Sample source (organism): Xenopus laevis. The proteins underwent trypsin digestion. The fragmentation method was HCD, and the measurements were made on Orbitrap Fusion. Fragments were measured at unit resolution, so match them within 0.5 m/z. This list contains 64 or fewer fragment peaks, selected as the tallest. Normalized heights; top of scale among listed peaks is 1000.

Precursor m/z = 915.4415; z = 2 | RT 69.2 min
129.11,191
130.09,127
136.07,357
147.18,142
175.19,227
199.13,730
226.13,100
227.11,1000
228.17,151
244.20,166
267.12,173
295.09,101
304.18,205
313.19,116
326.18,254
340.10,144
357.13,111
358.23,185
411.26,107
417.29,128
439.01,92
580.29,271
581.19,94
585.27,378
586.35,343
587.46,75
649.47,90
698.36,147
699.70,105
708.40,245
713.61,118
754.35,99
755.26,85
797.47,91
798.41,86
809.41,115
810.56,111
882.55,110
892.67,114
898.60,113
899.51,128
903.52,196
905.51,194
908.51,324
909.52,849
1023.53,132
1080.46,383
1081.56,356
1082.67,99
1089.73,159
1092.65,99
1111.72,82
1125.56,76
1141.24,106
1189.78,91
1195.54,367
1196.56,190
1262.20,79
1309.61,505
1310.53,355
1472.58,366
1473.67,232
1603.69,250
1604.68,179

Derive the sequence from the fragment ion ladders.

The 2+ precursor ion, m/z 915.4415, has neutral mass 1828.868 Da.

The y ladder begins at 19.018 (water plus a proton) and is read from the C-terminus:
y1 175.19: +156.17 = R
y2 304.18: +128.99 = E
y3 417.29: +113.11 = L/I
y4 580.29: +163.00 = Y
y5 708.40: +128.11 = K/Q
y7 908.51: +200.11 = a mass that would fit A + E, or C + P, or L/I + S, or T + V
y8 1023.53: +115.02 = D
y9 1080.46: +56.93 = G
y10 1195.54: +115.08 = D
y11 1309.61: +114.07 = N
y12 1472.58: +162.97 = Y
y13 1603.69: +131.11 = M
End of the y ladder to MH+: 226.19 = a mass that would fit E + P, or L/I + L/I

b series, N-terminal residue first, counted from a proton (1.007):
b2 227.11: +226.10 = a mass that would fit E + P, or L/I + L/I
b3 358.23: +131.12 = M

Reading, N- to C-terminus: [gap 226.10]MYNDGD[gap 200.11](K/Q)YLER (unresolved stretches are given as masses). Mass does not tell L from I, so L stands for either.

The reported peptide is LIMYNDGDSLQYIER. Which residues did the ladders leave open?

226.10 Da is LI, whose residues add up to 226.168.
200.11 Da is SL, whose residues add up to 200.116.
Whole peptide: calculated 1828.867 Da, measured 1828.868.

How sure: 0.99
Fragment annotation:
227.11	b2
199.13	a2
1309.61	y11
1080.46	y9
1195.54	y10
1472.58	y12
136.07	immonium Y
1310.53	y11 iso1
908.51	y7
580.29	y4
1603.69	y13
708.40	y5
1473.67	y12 iso1
175.19	y1
304.18	y2
1196.56	y10 iso1
358.23	b3
1604.68	y13 iso1
1023.53	y8
417.29	y3
581.19	y4 iso1